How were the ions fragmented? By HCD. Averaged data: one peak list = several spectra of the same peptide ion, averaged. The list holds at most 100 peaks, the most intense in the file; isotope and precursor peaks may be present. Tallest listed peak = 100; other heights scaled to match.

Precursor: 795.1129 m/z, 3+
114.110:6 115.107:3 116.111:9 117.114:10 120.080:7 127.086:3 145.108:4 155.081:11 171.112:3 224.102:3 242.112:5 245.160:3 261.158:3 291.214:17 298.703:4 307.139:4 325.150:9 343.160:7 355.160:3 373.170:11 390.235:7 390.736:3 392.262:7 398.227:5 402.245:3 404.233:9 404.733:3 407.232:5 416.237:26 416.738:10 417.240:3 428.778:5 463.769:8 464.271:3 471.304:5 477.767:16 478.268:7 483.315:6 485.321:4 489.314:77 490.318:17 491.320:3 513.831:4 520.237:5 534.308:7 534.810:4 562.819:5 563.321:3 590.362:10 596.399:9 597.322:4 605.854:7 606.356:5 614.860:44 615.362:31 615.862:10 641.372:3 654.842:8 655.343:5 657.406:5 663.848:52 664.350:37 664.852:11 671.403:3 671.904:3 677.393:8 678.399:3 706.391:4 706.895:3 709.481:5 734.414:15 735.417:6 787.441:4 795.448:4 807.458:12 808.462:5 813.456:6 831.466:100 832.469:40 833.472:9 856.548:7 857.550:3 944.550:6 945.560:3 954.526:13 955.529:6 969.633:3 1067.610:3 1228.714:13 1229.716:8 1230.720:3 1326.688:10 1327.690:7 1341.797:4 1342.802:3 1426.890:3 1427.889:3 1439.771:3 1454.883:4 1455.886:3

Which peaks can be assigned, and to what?
y7 831.466, y3 489.314, b10(2+) 663.848, b10-H3PO4(2+) 614.860, y7 iso1 832.469, b10(2+) iso1 664.350, b10-H3PO4(2+) iso1 615.362, y7(2+) 416.237, y3 iso1 490.318, y1 291.214, b6(2+) 477.767, y6 734.414, b10-H3PO4 1228.714, b6 954.526, b5 807.458, b10(2+) iso2 664.852, internal PG 155.081, internal LGSD 373.170, y7(2+) iso1 416.738, b10-H3PO4(2+) iso2 615.862, b10 1326.688, reporter 117.114, y4 590.362, b5(2+) 404.233, y7 iso2 833.472, reporter 116.111, b4-H3PO4 596.399, b10-H3PO4 iso1 1229.716, y5 677.393, y8-H2O(2+) 463.769, b10-H2O(2+) 654.842, Imm-F 120.080, b7(2+) 534.308, b6(2+) iso1 478.268, y2 392.262, b6-H3PO4 856.548, internal PGST 343.160, b10 iso1 1327.690, reporter 114.110, y8 944.550, b3-H3PO4 483.315, y6 iso1 735.417, b6 iso1 955.529, y7-H2O 813.456, b10-H2O(2+) iso1 655.343, internal PGS 242.112, b5-H3PO4 709.481, b8(2+) 562.819, b5 iso1 808.462, y3-H2O 471.304, b6-H3PO4(2+) 428.778, y7-H2O(2+) 407.232, b7(2+) iso1 534.810, cleaved tag 145.108, b7-H3PO4(2+) 485.321, b4-H3PO4(2+) 298.703, b12-H3PO4 1454.883, b11-H3PO4 1341.797, y13-H2O(2+) 706.391, b8-H3PO4(2+) 513.831, b12-H3PO4 iso1 1455.886, b7 1067.610, reporter 115.107, internal PGS-H2O 224.102, b5(2+) iso1 404.733, b6-H3PO4 iso1 857.550, y7(2+) iso2 417.240, b11-H3PO4 iso1 1342.802, y3(2+) 245.160, y8-H2O(2+) iso1 464.271, internal PG-CO 127.086, b8(2+) iso1 563.321, b11-H3PO4(2+) 671.403, b11-H3PO4(2+) iso1 671.904, b7-H3PO4 969.633, y8 iso1 945.560, y13-H2O(2+) iso1 706.895, internal LG 171.112, internal LF 261.158, y3 iso2 491.320, b10-H3PO4 iso2 1230.720, b11 1439.771, y5 iso1 678.399

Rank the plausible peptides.
(itraq4)-RLS(ph)LLFLGSDIIPGSTPTK(itraq4)
Confidence: 99%

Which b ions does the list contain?
b5, b6, b7, b8, b10 and b11.